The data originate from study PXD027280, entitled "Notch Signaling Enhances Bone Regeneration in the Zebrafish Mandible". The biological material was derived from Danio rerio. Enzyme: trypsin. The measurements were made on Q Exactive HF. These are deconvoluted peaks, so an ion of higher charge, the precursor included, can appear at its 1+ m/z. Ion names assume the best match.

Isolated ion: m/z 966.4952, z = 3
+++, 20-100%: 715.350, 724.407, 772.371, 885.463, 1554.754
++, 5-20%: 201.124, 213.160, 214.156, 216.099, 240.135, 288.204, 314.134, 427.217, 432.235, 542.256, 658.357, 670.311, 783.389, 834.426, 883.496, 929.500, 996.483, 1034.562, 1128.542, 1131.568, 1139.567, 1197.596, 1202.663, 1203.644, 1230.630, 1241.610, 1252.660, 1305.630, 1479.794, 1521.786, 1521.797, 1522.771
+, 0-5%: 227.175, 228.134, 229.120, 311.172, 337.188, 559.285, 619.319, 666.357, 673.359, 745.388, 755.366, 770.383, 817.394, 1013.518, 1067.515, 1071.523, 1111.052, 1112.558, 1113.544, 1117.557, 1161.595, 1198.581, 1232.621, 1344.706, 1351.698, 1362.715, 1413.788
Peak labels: y3 +WAR at 432.235, y6 +PAD at 715.350, y7 +G at 772.371, y8 +L at 885.463, y9 +Q at 1013.518, y10 +D at 1128.542, y11 +I at 1241.610, y14 +PSE at 1554.754, y15^2 +I at 834.426, b2 +VI at 213.160, b11 at 1131.568, b12 +V at 1230.630, y9-NH3 at 996.483, y22-H2O^2 at 1197.596, b11-H2O at 1113.544, internal ID-CO at 201.124, internal ID at 229.120, internal PSE at 314.134, internal IPSE at 427.217, internal PVYQA at 559.285, internal PVYQAV at 658.357
Proposed peptide: VIDSASPVYQAVIPSEIDQLGPADWAR
Confidence: good, 90%
Mods: none | Molecular formula: C130H201N33O42 | Calculated mass: 2896.4607 Da | Bonds covered: 11 of 26 | Measured neutral mass: 2896.464 Da | Order taken from the database: V1-I2, D3-A11, P14-E16, P22-D24, W25-R27